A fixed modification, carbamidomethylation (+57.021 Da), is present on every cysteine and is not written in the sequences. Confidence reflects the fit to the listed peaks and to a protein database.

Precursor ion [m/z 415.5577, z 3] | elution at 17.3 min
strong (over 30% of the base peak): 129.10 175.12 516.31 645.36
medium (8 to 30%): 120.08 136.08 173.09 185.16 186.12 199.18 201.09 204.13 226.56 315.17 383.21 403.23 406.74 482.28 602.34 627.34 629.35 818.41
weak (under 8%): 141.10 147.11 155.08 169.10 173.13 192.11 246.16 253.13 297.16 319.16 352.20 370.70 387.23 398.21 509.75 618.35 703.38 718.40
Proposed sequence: LLAEDTGGNKAR (fairly high)
Modifications: none; Chemical formula: C51H89N17O19; Monoisotopic mass: 1243.6521 Da; Precursor mass error: -0.6 ppm; Bonds covered: 6 of 11; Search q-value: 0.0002; Protein: Probable chemoreceptor glutamine deamidase CheD (cheD, H9U9Y9); Precursor neutral mass: 1243.651 Da; Order not fixed by the main ion series: A3-E4, G7-K10
Peak identities:
- y1, 175.12
- a2, 199.18
- y2, 246.16
- y7 2+, 352.20
- y10 2+, 509.75
- y6, 602.34
- y7, 703.38
- y8, 818.41

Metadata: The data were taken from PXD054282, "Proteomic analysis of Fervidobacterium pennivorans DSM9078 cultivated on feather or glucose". The sample was taken from Fervidobacterium pennivorans DSM 9078. Sample details: strain: DSM 9078; genome: CP003260. The digesting enzyme was trypsin. Run on Orbitrap Exploris 480.